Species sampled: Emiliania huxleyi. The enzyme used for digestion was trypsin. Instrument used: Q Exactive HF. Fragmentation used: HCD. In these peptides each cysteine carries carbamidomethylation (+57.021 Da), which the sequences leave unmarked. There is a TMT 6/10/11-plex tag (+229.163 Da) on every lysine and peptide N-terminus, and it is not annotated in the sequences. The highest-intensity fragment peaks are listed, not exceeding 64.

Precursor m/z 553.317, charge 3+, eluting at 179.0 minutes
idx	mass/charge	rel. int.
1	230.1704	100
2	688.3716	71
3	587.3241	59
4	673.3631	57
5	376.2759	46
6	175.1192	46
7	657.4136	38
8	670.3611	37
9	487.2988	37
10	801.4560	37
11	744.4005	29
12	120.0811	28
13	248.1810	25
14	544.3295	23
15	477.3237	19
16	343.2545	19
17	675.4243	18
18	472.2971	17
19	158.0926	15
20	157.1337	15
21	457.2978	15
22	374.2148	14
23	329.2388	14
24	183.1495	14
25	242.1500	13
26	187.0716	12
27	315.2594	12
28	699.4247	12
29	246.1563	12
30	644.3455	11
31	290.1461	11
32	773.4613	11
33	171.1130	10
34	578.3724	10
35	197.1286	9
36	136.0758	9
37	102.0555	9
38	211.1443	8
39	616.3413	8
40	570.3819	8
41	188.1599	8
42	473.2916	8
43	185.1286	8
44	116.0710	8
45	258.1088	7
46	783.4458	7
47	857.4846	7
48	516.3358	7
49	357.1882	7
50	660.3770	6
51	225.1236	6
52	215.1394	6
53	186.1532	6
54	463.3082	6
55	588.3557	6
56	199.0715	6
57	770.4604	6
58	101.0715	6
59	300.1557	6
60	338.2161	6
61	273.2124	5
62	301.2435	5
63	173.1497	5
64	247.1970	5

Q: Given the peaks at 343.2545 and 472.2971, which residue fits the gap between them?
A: With a residue mass of 129.0426, glutamate (E) matches the gap of 129.0426.

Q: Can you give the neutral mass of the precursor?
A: 1656.929 Da, from (m/z − 1.00728) × 3.

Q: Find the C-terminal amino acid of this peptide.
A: Arginine, i.e. R.

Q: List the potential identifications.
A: IEDTLLAGELQAR
Conf.: 99%

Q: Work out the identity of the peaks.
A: immonium Q at 101.0715, immonium E at 102.0555, int LA-CO at 157.1337, y1-NH3 at 158.0926, y1 at 175.1192, int LA at 185.1286, int GE at 187.0716, int TL-H2O at 197.1286, int TL at 215.1394, whole tag at 230.1704, int LQ at 242.1500, y2 at 246.1563, int AGE at 258.1088, int GEL at 300.1557, a1 at 315.2594, b1 at 343.2545, y3-NH3 at 357.1882, y3 at 374.2148, b2 at 472.2971, y4 at 487.2988, b3 at 587.3241, y5 at 616.3413, a4 at 660.3770, b4-H2O at 670.3611, y6 at 673.3631, b4 at 688.3716, y7 at 744.4005, a5 at 773.4613, b5-H2O at 783.4458, b5 at 801.4560, y8 at 857.4846

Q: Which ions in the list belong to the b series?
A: b1, b2, b3, b4 and b5.

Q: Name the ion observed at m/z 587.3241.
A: m/z 587.3241, ion b3, the first 3 residues (IED), charge 1+.

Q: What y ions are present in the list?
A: y1, y2, y3, y4, y5, y6, y7 and y8.

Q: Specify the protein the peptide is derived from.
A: protochlorophyllide reductase (EMIHUDRAFT_113752, R1F2V3), residues 336 to 348; the same sequence is also encoded elsewhere (other genes: 2).